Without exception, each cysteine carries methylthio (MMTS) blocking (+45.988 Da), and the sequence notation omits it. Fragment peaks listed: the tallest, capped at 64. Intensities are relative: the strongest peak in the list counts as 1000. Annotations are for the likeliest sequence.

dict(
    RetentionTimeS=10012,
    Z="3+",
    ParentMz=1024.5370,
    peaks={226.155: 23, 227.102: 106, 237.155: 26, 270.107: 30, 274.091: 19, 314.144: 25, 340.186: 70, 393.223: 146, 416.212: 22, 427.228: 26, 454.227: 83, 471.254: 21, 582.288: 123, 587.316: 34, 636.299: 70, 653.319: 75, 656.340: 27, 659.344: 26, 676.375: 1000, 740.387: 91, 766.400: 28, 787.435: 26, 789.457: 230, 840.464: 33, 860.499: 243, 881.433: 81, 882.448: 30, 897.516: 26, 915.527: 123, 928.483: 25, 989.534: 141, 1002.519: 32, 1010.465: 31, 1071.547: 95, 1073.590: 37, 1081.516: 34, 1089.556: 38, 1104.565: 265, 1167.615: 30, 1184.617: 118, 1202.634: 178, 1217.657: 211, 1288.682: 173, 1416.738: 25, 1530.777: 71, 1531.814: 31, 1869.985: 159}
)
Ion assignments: y6 = 676.375; y10 = 1104.565; y8 = 860.499; y7 = 789.457; y11 = 1217.657; b11 = 1202.634; y12 = 1288.682; y3 = 393.223; y9 = 989.534; internal PELNQ = 582.288; b11-H2O = 1184.617; internal PE = 227.102; b10-H2O = 1071.547; b7 = 740.387; internal PELN = 454.227; internal PELNQA = 653.319; y14 = 1530.777; internal IPE = 340.186; b10 = 1089.556; internal PINVY = 587.316; b9 = 1002.519; b3-H2O = 270.107; y6-NH3 = 659.344; internal LNQA = 427.228; y13 = 1416.738; internal NQA = 314.144; internal KP = 226.155; b4 = 416.212
Match: (ac)-SSAKPINVYSIPELNQALDEALPSVFAR (99%)
Elemental formula: C138H219N35O44
Calculated mass: 3070.5975 Da
Error: -2.7 ppm
Share of listed intensity explained: 81%
Cleavages seen: 15 of 27
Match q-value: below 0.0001
Source protein: Signal peptidase complex subunit 2 (SPC2, Q04969)
Position in protein: 2-29
Stretches of unproven order: S1-K4, P5-N7, V8-Y9, P12-L14, P23-V25, F26-R28

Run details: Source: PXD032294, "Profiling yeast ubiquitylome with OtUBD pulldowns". Sample from Saccharomyces cerevisiae. Conditions of this sample: material: whole cell lysate, affinity pulldown eluate; medium: YPD; time: mid-exponential phase. Protease for the digest: trypsin. The experiment used Q Exactive as its mass spectrometer.